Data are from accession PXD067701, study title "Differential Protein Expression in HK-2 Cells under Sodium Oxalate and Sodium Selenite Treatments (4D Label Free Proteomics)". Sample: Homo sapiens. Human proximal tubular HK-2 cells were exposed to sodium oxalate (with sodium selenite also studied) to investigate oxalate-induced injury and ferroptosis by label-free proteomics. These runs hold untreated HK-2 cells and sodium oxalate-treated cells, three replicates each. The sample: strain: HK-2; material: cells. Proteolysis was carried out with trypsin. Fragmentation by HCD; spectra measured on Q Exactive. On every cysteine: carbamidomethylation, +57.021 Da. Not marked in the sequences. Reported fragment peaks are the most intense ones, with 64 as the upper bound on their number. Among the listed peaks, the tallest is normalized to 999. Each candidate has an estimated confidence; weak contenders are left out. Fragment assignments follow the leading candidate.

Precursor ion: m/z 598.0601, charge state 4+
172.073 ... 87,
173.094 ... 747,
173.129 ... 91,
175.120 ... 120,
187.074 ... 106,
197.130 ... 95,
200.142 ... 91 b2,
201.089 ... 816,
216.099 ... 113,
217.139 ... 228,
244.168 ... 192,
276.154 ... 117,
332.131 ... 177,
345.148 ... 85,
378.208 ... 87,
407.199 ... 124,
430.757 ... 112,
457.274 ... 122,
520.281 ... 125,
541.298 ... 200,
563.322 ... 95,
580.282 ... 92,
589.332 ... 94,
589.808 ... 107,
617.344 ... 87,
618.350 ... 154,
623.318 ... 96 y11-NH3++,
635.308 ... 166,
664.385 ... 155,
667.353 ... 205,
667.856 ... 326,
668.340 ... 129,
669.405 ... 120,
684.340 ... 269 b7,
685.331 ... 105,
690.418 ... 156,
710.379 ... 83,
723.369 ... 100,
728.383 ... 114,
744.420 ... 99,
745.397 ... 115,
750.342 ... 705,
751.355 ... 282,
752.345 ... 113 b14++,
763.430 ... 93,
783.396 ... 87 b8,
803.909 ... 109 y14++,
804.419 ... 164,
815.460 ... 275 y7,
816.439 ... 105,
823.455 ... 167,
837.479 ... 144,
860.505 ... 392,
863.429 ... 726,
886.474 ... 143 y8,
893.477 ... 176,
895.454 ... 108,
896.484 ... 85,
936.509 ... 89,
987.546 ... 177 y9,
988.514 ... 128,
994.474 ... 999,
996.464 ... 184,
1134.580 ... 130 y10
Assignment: AKGPSENVSQEQFTASMSHLLK
Match confidence: good, 90%
Not ruled out: none in contention
Modified residues: none; Elemental formula: C102H165N29O35S; Theoretical neutral mass: 2388.1744 Da; Bonds covered: 7 of 21; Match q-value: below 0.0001